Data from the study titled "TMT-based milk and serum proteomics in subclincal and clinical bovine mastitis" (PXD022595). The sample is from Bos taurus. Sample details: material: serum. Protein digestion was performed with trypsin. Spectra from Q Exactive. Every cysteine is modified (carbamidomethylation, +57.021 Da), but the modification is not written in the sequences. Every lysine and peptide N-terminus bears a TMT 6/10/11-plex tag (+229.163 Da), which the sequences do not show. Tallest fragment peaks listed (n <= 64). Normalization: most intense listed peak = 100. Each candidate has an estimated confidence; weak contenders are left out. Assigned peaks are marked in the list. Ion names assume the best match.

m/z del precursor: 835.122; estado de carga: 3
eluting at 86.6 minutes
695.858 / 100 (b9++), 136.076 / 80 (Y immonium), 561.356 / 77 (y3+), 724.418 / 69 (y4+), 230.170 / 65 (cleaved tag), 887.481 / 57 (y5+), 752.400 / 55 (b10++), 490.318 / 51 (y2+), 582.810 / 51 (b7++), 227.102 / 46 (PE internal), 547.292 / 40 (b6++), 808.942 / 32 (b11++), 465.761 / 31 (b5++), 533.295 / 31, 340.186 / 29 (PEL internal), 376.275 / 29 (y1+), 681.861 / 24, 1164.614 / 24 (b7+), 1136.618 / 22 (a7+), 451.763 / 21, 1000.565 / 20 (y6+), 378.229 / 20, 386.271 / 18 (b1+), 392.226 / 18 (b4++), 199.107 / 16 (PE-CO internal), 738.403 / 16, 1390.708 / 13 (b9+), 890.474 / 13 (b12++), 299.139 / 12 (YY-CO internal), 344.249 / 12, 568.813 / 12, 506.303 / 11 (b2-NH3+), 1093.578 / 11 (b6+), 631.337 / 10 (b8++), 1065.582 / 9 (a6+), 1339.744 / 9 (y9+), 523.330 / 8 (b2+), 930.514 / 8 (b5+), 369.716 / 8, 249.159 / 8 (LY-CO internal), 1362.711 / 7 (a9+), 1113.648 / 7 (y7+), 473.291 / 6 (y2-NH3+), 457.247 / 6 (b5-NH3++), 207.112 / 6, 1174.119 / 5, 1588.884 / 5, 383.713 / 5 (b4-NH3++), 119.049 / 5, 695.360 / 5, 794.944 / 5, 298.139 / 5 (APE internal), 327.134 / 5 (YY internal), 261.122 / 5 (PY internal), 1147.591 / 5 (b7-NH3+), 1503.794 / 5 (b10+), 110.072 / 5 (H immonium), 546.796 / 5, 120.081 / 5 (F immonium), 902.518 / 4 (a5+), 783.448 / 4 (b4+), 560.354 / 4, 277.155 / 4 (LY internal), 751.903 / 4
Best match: RHPYFYAPELLYYANK
Certainty: 99%
Modifications: only the fixed ones
Calculated mass: 2502.3465 Da
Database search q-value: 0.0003
Order not fixed by the main ion series: P3-Y4